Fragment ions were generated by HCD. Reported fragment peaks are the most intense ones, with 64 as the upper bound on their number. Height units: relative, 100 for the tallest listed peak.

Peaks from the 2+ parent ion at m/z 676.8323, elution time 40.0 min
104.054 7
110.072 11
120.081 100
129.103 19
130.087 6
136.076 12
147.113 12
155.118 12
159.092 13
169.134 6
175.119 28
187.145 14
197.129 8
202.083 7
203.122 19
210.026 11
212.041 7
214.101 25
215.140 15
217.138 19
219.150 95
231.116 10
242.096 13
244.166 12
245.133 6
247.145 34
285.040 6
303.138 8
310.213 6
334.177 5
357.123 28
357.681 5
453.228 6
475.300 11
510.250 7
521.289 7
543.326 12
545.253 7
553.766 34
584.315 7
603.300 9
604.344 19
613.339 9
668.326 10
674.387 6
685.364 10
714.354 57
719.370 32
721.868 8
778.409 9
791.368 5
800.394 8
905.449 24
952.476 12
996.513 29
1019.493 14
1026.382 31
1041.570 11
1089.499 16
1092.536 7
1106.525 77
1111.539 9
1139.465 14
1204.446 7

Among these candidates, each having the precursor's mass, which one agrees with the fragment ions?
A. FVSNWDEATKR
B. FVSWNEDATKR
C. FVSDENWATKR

(A)
The counts of b and y ions that match are 13 for A, 10 for B and 9 for C.

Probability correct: 0.99
Annotated peaks: {"120.081": "F immonium", "159.092": "W immonium", "175.119": "y1", "202.083": "int. SN", "219.150": "a2", "247.145": "b2", "334.177": "b3", "453.228": "y7++", "475.300": "y4", "510.250": "y8++", "545.253": "y9-NH3++", "553.766": "y9++", "603.300": "y10++", "604.344": "y5", "668.326": "parent-NH3++", "719.370": "y6", "905.449": "y7", "1019.493": "y8", "1089.499": "y9-NH3", "1106.525": "y9"}